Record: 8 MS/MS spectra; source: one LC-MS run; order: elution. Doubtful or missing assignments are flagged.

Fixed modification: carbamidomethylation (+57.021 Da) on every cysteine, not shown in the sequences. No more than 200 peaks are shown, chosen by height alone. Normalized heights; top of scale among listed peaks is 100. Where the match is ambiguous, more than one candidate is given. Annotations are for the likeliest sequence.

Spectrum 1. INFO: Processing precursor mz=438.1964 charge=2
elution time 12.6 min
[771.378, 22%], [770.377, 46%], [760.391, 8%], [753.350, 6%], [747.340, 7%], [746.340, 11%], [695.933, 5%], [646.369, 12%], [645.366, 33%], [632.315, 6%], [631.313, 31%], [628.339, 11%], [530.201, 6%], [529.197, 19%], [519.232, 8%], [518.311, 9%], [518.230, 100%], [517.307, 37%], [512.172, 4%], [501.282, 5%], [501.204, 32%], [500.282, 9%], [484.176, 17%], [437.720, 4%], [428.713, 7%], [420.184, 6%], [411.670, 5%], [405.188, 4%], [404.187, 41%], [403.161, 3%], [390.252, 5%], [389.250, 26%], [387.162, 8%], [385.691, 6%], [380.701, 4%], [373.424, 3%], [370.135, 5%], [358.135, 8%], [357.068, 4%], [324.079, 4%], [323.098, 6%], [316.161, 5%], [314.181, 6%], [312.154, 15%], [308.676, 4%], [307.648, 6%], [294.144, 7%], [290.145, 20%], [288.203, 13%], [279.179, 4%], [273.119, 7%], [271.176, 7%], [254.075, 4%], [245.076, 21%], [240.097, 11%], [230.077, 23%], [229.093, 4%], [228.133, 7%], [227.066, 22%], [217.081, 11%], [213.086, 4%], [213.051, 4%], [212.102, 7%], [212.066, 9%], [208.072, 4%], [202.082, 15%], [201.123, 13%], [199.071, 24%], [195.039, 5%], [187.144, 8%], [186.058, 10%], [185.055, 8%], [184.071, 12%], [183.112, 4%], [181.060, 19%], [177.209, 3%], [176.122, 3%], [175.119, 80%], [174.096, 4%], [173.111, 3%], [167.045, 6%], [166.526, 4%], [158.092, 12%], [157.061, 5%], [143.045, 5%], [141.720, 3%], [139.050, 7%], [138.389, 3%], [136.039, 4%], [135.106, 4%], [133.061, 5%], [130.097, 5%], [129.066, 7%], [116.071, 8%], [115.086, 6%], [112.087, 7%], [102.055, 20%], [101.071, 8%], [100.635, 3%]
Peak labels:
y_1 +R	175.119
y_2 +D	290.145
y_3 +N	404.187
y_4 +N	518.230
y_5 +I	631.313
y_5++	316.161
y_6 +D	746.340
b_2 +ED	245.076
y_1-NH3	158.092
y_2-NH3	273.119
y_3-NH3	387.162
y_4-NH3	501.204
y_5-NH3++	307.648
b_2-H2O	227.066
a_1	102.055
a_2	217.081
internal IN	228.133
internal NN	229.093
immonium R-NH3	112.087
y_1 isotope	176.122
y_3 isotope	405.188
y_4 isotope	519.232
y_5 isotope	632.315
y_6 isotope	747.340
First choice: EDINNDR
Certainty: firm
PTMs: none
Precursor mass error: +0.2 ppm
Share of listed intensity explained: 41%
Looks chimeric with: NDQQTIR, 2+, precursor 437.72. Ions: b_2 230.077, y_2 288.203, b_3 358.135, y_3 389.250, y_4 517.307, y_5 645.366, y_6 760.391

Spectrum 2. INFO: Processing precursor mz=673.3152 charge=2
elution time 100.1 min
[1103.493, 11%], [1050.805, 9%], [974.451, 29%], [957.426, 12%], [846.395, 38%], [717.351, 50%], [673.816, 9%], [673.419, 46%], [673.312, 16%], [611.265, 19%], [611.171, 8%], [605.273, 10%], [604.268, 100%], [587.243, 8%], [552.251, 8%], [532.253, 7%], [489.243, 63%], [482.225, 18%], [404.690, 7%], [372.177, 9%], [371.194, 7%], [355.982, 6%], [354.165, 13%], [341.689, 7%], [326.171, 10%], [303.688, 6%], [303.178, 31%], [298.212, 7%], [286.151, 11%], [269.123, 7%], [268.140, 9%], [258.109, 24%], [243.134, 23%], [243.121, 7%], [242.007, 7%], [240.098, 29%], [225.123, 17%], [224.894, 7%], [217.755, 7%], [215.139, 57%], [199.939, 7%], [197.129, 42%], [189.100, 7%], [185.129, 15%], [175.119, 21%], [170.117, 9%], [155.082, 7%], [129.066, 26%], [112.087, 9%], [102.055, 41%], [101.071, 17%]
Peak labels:
y_1 +R	175.119
y_2 +Q	303.178
y_4 +GE	489.243
y_5 +D	604.268
y_6 +L	717.351
y_7 +E	846.395
y_8 +Q	974.451
y_9 +E	1103.493
y_9++	552.251
b_2 +EL	243.134
b_3 +E	372.177
y_2-NH3	286.151
y_5-NH3	587.243
y_8-NH3	957.426
b_2-H2O	225.123
b_3-H2O	354.165
b_4-H2O	482.225
b_5-H2O	611.265
a_1	102.055
a_2	215.139
p++	673.312
internal EQ-H2O	240.098
internal EQ	258.109
internal LEQ	371.194
immonium Q	101.071
immonium R-NH3	112.087
y_5 isotope	605.273
p++ isotope	673.816
First choice: ELEQELDGEQR
Certainty: firm
PTMs: none
Precursor mass error: +0.1 ppm
Share of listed intensity explained: 72%
Species: Brugia malayi

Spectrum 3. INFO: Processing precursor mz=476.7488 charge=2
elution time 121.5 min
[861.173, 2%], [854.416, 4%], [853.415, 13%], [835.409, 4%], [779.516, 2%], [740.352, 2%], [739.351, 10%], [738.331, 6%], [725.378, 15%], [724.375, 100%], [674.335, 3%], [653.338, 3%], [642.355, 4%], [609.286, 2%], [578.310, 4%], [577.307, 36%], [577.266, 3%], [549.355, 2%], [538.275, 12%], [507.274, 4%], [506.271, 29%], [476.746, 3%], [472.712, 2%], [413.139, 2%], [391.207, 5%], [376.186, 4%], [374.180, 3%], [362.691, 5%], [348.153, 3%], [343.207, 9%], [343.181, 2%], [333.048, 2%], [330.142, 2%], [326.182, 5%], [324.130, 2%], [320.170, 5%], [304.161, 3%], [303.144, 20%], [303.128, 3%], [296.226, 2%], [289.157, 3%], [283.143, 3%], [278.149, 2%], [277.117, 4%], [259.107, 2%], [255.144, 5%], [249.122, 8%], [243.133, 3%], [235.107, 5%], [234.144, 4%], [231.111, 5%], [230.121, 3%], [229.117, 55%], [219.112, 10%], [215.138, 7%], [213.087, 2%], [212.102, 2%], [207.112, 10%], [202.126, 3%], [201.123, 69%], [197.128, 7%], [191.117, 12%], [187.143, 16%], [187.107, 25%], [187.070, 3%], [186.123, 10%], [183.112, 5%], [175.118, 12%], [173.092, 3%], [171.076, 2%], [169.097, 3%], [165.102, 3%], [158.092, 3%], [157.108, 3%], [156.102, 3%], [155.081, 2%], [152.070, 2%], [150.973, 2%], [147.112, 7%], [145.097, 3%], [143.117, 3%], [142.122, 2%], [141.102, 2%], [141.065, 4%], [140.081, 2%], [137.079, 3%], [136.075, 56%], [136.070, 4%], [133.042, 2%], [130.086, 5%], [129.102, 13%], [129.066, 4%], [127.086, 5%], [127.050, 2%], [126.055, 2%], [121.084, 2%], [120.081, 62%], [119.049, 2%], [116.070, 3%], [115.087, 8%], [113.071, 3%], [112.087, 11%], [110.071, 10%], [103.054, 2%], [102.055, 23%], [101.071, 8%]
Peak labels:
y_2 +PA	187.107
y_3 +R	343.207
y_4 +Y	506.271
y_5 +A	577.307
y_5++	289.157
y_6 +F	724.375
y_6++	362.691
y_7 +E	853.415
b_2 +VE	229.117
b_3 +F	376.186
y_2-H2O	169.097
y_3-NH3	326.182
y_7-H2O	835.409
a_2	201.123
p++	476.746
internal FA-CO	191.117
internal AY-CO	207.112
internal FA	219.112
internal AY	235.107
internal EF-CO	249.122
internal EF-H2O	259.107
internal EF	277.117
internal YR	320.170
internal EFA-H2O	330.142
internal EFA	348.153
internal AYR	391.207
internal FAYR	538.275
immonium E	102.055
immonium R-NH3	112.087
immonium F	120.081
immonium Y	136.075
immonium F isotope	121.084
immonium Y isotope	137.079
a_2 isotope	202.126
b_2 isotope	230.121
y_4 isotope	507.274
y_5 isotope	578.310
y_6 isotope	725.378
y_7 isotope	854.416
First choice: VEFAYRPA
Certainty: firm
PTMs: none
Precursor mass error: +1.7 ppm
Share of listed intensity explained: 69%
Species: Brugia malayi

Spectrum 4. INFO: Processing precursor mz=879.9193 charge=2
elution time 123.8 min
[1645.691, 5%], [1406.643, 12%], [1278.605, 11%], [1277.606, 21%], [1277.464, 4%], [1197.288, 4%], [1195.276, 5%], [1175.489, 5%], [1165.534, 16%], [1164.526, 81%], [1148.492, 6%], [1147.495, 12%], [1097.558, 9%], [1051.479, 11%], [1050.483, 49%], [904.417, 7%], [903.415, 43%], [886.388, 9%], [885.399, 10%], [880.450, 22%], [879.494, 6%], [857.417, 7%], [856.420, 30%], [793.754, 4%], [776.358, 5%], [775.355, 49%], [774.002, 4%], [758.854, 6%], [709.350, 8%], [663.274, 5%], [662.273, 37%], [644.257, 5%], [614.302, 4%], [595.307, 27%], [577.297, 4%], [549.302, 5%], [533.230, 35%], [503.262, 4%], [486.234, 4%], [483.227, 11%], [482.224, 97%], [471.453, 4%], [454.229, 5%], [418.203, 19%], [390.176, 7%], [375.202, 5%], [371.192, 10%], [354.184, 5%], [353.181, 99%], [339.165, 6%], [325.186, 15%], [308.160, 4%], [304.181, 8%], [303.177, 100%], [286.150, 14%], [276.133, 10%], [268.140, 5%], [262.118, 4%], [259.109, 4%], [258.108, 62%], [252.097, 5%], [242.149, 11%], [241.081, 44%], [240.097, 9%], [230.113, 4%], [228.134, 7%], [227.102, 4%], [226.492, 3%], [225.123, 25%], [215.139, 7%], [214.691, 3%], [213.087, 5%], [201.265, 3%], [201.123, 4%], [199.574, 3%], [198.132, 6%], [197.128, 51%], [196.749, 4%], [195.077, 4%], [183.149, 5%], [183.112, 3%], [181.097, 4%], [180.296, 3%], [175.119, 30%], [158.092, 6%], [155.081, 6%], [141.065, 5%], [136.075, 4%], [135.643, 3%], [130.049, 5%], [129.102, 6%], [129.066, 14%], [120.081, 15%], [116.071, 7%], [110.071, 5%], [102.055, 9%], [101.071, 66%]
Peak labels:
y_1 +R	175.119
y_2 +Q	303.177
y_3 +D	418.203
y_4 +D	533.230
y_5 +E	662.273
y_6 +L	775.355
y_7 +Q	903.415
y_8 +F	1050.483
y_9 +N	1164.526
y_10 +L	1277.606
y_11 +E	1406.643
b_2 +[Gln->pyro-Glu]-QI	225.123
b_3 +Q	353.181
b_4 +E	482.224
b_5 +L	595.307
b_6 +N	709.350
b_7 +F	856.420
b_9 +QL	1097.558
y_1-NH3	158.092
y_2-NH3	286.150
y_5-H2O	644.257
y_7-H2O	885.399
y_7-NH3	886.388
y_9-NH3	1147.495
y_12-H2O++	758.854
b_5-H2O	577.297
a_2	197.128
a_3	325.186
a_4	454.229
internal LN	228.134
internal QE-CO	230.113
internal QE-H2O	240.097
internal IQ	242.149
internal QE	258.108
internal NF	262.118
internal FQ	276.133
internal IQE	371.192
internal LNF	375.202
internal NFQ	390.176
internal LNFQ	503.262
immonium Q	101.071
immonium E	102.055
immonium F	120.081
a_2 isotope	198.132
internal QE isotope	259.109
y_2 isotope	304.181
b_3 isotope	354.184
b_4 isotope	483.227
y_5 isotope	663.274
y_6 isotope	776.358
b_7 isotope	857.417
y_7 isotope	904.417
y_8 isotope	1051.479
y_9-NH3 isotope	1148.492
y_9 isotope	1165.534
y_10 isotope	1278.605
First choice: [Gln->pyro-Glu]-QIQELNFQLEDDQR
Certainty: firm
PTMs: cyclisation to pyroglutamate on the N-terminus
Precursor mass error: +1.1 ppm
Share of listed intensity explained: 83%

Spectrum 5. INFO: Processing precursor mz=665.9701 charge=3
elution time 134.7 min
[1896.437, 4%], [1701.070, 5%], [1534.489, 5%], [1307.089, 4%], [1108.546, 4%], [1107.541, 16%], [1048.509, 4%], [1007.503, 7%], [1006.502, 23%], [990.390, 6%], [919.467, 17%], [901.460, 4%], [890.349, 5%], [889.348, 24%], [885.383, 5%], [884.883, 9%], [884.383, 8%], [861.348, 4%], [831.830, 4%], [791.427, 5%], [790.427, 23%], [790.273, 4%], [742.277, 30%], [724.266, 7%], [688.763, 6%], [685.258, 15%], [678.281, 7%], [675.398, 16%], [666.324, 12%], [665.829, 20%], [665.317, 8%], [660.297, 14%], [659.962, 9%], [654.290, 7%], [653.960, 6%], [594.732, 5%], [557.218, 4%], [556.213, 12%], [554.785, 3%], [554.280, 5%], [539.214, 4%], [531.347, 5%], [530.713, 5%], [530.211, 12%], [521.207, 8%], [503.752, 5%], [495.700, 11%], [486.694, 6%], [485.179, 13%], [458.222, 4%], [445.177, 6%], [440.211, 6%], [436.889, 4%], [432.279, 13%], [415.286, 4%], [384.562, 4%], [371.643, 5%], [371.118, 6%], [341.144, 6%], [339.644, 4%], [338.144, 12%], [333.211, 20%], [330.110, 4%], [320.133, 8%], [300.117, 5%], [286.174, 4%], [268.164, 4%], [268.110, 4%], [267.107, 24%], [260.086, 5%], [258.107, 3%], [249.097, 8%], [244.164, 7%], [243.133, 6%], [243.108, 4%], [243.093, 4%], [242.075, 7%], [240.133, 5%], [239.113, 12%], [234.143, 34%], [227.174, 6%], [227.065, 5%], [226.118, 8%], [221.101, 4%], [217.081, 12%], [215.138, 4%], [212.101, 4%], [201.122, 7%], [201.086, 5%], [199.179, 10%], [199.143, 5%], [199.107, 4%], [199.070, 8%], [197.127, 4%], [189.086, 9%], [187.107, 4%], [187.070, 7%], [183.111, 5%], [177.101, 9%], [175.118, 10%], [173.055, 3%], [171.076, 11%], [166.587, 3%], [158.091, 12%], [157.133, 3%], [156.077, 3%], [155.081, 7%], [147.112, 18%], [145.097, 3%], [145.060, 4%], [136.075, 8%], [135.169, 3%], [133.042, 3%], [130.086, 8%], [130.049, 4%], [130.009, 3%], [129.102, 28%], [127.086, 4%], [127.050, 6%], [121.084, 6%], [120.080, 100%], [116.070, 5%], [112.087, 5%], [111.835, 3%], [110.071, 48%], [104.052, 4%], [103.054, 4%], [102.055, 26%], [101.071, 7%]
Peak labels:
y_1 +K	147.112
y_2 +S	234.143
y_3 +V	333.211
y_4 +V	432.279
y_5 +V	531.347
y_7 +GS	675.398
y_8 +D	790.427
y_9 +E	919.467
y_10 +S	1006.502
y_10++	503.752
y_11 +T	1107.541
y_11++	554.280
b_2 +HE	267.107
b_3 +A	338.144
b_4 +M[Oxidation]	485.179
b_4++	243.093
b_5 +A	556.213
b_6 +E	685.258
b_7 +G	742.277
b_7++	371.643
b_8 +F	889.348
b_8++	445.177
b_9 +T	990.390
b_9++	495.700
b_10++ +S	539.214
y_1-H2O	129.102
y_1-NH3	130.086
y_9-H2O	901.460
b_2-H2O	249.097
b_3-H2O	320.133
b_7-CH4SO	678.281
b_7-H2O	724.266
b_9-H2O++	486.694
b_10-H2O++	530.211
b_11-H2O++	594.732
a_2	239.113
a_8	861.348
p-H2O+++	659.962
p-NH3+++	660.297
internal GS-H2O	127.050
internal GS	145.060
internal TS-H2O	171.076
internal DG	173.055
internal EG	187.070
internal SV	187.107
internal TS	189.086
internal SE-H2O	199.070
internal VV	199.143
internal EA	201.086
internal SE	217.081
internal DGS-H2O	242.075
internal AEG	258.107
internal DGS	260.086
internal SVV-H2O	268.164
internal SVV	286.174
immonium E	102.055
immonium M	104.052
immonium H	110.071
immonium F	120.080
immonium F isotope	121.084
b_2 isotope	268.110
b_10-H2O++ isotope	530.713
y_11++ isotope	554.785
b_5 isotope	557.218
y_8 isotope	791.427
b_8 isotope	890.349
y_10 isotope	1007.503
y_11 isotope	1108.546
First choice: HEAM[Oxidation]AEGFTSEDGSVVVSK
Certainty: firm
PTMs: oxidation on M4
Precursor mass error: -0.3 ppm
Share of listed intensity explained: 70%

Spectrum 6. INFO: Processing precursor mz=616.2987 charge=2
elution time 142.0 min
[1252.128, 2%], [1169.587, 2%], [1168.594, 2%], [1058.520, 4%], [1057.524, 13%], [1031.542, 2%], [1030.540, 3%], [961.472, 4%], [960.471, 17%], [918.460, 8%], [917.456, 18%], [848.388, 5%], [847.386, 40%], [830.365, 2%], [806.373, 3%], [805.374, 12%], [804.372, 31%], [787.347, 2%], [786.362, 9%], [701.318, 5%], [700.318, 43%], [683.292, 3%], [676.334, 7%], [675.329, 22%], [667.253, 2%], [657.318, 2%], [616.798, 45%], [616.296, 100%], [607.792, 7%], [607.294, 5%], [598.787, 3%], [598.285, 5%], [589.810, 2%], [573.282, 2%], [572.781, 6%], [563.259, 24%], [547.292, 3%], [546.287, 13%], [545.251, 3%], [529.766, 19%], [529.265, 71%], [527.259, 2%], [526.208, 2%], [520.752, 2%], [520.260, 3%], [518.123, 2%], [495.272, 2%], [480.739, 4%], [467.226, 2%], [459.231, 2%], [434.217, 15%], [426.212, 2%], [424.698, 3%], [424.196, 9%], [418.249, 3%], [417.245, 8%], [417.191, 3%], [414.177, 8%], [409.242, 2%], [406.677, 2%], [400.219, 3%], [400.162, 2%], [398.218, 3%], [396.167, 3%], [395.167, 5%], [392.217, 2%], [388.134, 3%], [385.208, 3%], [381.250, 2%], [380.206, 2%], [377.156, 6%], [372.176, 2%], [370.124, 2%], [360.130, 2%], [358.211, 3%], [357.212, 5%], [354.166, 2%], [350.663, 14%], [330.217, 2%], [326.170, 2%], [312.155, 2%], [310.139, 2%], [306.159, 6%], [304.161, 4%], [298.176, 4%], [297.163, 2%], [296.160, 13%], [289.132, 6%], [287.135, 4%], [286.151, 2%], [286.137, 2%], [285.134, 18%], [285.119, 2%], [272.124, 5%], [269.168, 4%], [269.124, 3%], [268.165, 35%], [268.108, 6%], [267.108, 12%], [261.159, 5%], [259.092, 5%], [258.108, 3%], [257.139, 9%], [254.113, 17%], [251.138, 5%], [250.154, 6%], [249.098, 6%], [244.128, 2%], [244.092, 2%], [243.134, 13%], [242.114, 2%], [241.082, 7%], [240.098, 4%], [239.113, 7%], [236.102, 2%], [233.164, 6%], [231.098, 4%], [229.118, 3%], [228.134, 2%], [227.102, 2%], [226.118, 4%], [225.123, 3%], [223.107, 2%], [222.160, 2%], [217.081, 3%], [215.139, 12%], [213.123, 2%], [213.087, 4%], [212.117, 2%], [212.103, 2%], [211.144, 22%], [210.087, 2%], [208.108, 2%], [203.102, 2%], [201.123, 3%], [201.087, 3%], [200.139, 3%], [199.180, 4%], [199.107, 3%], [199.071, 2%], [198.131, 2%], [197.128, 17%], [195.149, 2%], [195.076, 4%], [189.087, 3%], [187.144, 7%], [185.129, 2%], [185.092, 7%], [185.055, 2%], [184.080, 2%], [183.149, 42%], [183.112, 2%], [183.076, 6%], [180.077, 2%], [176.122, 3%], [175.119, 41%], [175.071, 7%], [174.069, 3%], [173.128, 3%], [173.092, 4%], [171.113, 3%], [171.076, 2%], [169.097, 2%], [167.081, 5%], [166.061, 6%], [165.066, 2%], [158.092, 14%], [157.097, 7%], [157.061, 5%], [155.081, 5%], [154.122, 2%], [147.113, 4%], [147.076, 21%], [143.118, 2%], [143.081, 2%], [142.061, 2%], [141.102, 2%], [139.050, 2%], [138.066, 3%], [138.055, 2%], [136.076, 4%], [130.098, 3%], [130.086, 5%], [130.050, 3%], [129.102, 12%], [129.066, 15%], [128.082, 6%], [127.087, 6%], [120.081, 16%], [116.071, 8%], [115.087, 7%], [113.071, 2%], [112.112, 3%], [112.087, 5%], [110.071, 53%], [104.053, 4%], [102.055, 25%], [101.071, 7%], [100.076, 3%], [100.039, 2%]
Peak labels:
y_1 +R	175.119
y_2 +M	306.159
y_3 +Q	434.217
y_4 +E	563.259
y_5 +H	700.318
y_5++	350.663
y_6 +F	847.386
y_6++	424.196
y_7 +L	960.471
y_7++	480.739
y_8 +P	1057.524
y_8++	529.265
y_9++ +S	572.781
b_2 +SS	175.071
b_3 +P	272.124
b_4 +L	385.208
y_1-NH3	158.092
y_2-NH3	289.132
y_3-NH3	417.191
y_4-H2O	545.251
y_5-NH3	683.292
y_6-NH3	830.365
y_8-H2O++	520.260
y_8-NH3++	520.752
b_2-H2O	157.061
b_3-H2O	254.113
a_2	147.076
a_3	244.128
a_4	357.212
p-H2O++	607.294
p++	616.296
internal SP-CO	157.097
internal SP-H2O	167.081
internal PL-CO	183.149
internal SP	185.092
internal PL	211.144
internal LF-CO	233.164
internal HE-CO	239.113
internal EQ-H2O	240.098
internal HE-H2O	249.098
internal FH-CO	257.139
internal EQ	258.108
internal LF	261.159
internal HE	267.108
internal FH	285.134
internal SPL	298.176
internal PLF	358.211
internal HEQ-H2O	377.156
internal HEQ	395.167
internal FHE-H2O	396.167
internal LFH	398.218
internal FHE	414.177
internal PLFH	495.272
internal HEQM	526.208
internal LFHE	527.259
immonium Q	101.071
immonium E	102.055
immonium M	104.053
immonium H	110.071
immonium R-NH3	112.087
immonium F	120.081
y_1 isotope	176.122
internal FH isotope	286.137
y_6++ isotope	424.698
y_8++ isotope	529.766
y_9++ isotope	573.282
p-H2O++ isotope	607.792
p++ isotope	616.798
y_5 isotope	701.318
y_6 isotope	848.388
y_7 isotope	961.472
y_8 isotope	1058.520
First choice: SSPLFHEQMR
Certainty: firm
PTMs: none
Precursor mass error: +1.1 ppm
Share of listed intensity explained: 61%

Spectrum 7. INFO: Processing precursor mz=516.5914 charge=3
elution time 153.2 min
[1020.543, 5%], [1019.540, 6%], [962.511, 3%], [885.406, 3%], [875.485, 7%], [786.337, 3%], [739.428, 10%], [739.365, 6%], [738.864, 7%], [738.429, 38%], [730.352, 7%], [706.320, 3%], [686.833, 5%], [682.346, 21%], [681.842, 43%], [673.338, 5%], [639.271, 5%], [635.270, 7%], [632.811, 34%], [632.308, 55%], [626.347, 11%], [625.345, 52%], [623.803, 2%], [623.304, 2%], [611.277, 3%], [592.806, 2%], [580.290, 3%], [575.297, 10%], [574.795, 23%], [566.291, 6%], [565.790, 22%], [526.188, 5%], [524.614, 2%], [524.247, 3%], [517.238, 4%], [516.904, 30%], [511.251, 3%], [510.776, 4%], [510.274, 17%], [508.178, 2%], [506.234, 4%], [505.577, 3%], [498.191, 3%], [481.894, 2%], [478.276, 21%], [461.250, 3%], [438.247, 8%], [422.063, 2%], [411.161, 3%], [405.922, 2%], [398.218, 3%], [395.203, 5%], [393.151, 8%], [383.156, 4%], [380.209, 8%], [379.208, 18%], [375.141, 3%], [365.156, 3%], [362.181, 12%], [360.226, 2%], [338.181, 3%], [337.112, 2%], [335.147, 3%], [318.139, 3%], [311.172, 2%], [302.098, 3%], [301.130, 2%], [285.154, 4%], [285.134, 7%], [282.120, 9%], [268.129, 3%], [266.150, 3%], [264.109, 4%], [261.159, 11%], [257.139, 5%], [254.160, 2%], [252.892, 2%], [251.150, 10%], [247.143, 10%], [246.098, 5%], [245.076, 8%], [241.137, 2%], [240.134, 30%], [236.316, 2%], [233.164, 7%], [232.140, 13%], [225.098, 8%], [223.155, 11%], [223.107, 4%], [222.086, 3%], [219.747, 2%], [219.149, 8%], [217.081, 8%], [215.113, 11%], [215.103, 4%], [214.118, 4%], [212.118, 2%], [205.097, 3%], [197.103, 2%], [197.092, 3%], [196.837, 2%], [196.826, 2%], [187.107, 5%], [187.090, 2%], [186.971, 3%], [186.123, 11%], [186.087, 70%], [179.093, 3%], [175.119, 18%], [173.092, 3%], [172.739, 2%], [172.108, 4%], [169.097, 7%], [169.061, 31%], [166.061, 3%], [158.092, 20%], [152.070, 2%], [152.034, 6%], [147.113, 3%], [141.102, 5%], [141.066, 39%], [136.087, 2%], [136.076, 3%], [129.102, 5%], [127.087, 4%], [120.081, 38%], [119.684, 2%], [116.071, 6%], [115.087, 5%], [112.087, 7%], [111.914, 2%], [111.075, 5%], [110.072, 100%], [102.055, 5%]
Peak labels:
y_1 +R	175.119
y_2 +G	232.140
y_3 +F	379.208
y_4 +V	478.276
y_5 +F	625.345
y_6 +L	738.429
y_7 +H	875.485
y_7++	438.247
y_8 +S	962.511
y_9 +G	1019.540
y_9++	510.274
y_10++ +E	574.795
y_11++ +D	632.308
y_12++ +V	681.842
y_13++ +N	738.864
b_2 +AN	186.087
b_3 +V	285.154
y_2-NH3	215.113
y_3-NH3	362.181
y_4-NH3	461.250
y_10-H2O++	565.790
y_11-H2O++	623.304
y_13-NH3++	730.352
b_2-NH3	169.061
b_3-NH3	268.129
b_4-NH3	383.156
a_2	158.092
internal NV-CO	186.123
internal VD-CO	187.107
internal SH-CO	197.103
internal FG	205.097
internal NV	214.118
internal VD	215.103
internal DE-CO	217.081
internal FV-CO	219.149
internal HL-CO	223.155
internal SH	225.098
internal LF-CO	233.164
internal DE	245.076
internal FV	247.143
internal HL	251.150
internal LF	261.159
internal GSH-H2O	264.109
internal GSH	282.120
internal DEG	302.098
internal SHL	338.181
internal LFV	360.226
internal GSHL	395.203
internal HLF	398.218
internal EGSH	411.161
immonium E	102.055
immonium H	110.072
immonium R-NH3	112.087
immonium F	120.081
immonium H isotope	111.075
b_2 isotope	187.090
y_3 isotope	380.209
y_9++ isotope	510.776
y_10-H2O++ isotope	566.291
y_10++ isotope	575.297
y_11-H2O++ isotope	623.803
y_5 isotope	626.347
y_11++ isotope	632.811
y_12++ isotope	682.346
y_13++ isotope	739.365
y_6 isotope	739.428
y_9 isotope	1020.543
First choice: ANVDEGSHLFVFGR
Certainty: firm
PTMs: none
Precursor mass error: -0.3 ppm
Share of listed intensity explained: 75%
Species: Brugia malayi

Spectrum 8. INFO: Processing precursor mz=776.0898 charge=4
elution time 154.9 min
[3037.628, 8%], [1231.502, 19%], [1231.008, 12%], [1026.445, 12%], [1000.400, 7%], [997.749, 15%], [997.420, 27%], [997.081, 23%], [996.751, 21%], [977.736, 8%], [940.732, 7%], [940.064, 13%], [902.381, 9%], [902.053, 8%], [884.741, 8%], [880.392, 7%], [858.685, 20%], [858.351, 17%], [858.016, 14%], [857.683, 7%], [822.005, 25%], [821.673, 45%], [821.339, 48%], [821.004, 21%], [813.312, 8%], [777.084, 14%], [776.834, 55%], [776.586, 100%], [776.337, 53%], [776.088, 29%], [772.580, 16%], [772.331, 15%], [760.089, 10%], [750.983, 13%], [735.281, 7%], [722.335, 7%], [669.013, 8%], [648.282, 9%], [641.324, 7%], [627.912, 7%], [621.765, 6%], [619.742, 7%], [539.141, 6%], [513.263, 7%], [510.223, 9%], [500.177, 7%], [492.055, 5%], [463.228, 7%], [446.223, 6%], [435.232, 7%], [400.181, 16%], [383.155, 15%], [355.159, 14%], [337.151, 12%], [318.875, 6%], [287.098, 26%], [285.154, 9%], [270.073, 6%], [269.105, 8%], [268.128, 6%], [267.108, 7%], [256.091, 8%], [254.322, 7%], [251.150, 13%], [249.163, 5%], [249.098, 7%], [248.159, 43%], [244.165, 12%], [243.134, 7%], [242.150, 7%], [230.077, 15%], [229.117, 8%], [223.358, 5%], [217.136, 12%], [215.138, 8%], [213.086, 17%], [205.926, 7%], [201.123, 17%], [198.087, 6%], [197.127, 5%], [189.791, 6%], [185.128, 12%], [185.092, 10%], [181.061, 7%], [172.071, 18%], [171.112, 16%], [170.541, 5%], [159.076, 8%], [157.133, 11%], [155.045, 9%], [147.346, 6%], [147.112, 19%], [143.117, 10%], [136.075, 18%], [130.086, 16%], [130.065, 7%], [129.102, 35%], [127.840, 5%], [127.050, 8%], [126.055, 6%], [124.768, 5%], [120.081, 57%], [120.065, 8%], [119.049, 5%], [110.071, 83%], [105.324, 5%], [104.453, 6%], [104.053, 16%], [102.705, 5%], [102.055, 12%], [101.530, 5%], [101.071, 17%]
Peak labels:
y_1 +K	147.112
y_2 +T	248.159
y_4 +M[Oxidation]D	510.223
y_13++	813.312
y_20++	1231.008
y_20+++	821.004
y_24+++	977.736
y_25+++ +G	996.751
b_2 +IG	171.112
b_3 +N	285.154
b_4 +D	400.181
b_5 +L	513.263
b_6 +Q	641.324
y_1-H2O	129.102
y_1-NH3	130.086
y_4-CH4SO	446.223
y_6-CH4SO	648.282
b_3-NH3	268.128
b_4-NH3	383.155
a_2	143.117
p-CH4SO++++	760.089
p++++	776.088
internal GND	287.098
internal PDLH	463.228
immonium Q	101.071
immonium E	102.055
immonium M	104.053
immonium H	110.071
y_2 isotope	249.163
p++++ isotope	776.337
p++++ 2nd isotope	776.586
p++++ 3rd isotope	776.834
y_20+++ isotope	821.339
y_20+++ 2nd isotope	821.673
y_20+++ 3rd isotope	822.005
y_25+++ isotope	997.081
y_25+++ 2nd isotope	997.420
y_25+++ 3rd isotope	997.749
y_20++ isotope	1231.502
First choice: IGNDLQPDLHMIEMQEMQHESDM[Oxidation]DTK
Certainty: tentative
Next best: IGNDLQPDLHMIEMQEM[Oxidation]QHESDMDTK [speculative]; IGNDLQPDLHMIEM[Oxidation]QEMQHESDMDTK [speculative]
The site of the modification is ambiguous.
Species: Brugia malayi

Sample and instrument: The specimen is from Brugia malayi. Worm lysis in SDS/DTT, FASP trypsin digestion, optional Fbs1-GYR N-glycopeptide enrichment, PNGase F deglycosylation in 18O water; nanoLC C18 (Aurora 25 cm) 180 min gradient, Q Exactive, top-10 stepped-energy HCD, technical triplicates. Recorded for this sample: material: whole worms; time: adult male; treatment: PNGase F deglycosylation in 18O water; extract: total tryptic peptides (no enrichment). Proteolysis was carried out with trypsin. MS instrument: Q Exactive.